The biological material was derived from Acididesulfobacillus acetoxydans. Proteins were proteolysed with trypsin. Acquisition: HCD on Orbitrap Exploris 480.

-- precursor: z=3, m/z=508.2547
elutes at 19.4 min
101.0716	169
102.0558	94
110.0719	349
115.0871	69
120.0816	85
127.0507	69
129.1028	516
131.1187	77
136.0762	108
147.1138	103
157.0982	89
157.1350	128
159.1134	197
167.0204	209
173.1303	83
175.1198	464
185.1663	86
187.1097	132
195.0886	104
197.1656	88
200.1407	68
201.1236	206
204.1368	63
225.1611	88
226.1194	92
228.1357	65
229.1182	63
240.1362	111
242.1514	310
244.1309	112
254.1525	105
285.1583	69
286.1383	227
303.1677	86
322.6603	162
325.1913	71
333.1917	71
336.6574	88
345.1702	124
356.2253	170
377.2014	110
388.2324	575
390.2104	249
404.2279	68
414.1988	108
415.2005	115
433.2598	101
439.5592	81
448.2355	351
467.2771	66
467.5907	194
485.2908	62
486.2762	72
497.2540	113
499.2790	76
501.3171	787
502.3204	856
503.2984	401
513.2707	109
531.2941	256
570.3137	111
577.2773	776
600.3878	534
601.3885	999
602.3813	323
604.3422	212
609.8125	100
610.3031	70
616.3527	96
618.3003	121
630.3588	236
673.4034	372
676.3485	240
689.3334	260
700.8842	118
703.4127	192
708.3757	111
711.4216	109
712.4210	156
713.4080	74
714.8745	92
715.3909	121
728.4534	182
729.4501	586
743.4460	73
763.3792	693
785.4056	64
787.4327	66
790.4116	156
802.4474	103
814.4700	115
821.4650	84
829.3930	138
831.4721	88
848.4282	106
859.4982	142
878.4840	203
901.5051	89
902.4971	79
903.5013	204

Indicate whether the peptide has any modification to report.
Yes, oxidation on M1.

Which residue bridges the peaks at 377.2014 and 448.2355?
The gap is 71.0341, which matches alanine (A), residue mass 71.0371.

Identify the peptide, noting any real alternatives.
M[Oxidation]KDLNAASVEAAMR
Estimated confidence: 99%

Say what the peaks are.
E immonium 102.0558, y1 175.1198, b6-NH3++ 336.6574, b6++ 345.1702, y3 377.2014, b8-H2O++ 415.2005, y4 448.2355, y5 577.2773, b5 618.3003, y6 676.3485, b6 689.3334, y7 763.3792, b8-H2O 829.3930
Likely co-fragmented peptide: GDLQVIGGVR, 2+, precursor 507.29. Ions: y4 388.2324, b4 414.1988, y5 501.3171, b5 513.2707, y6 600.3878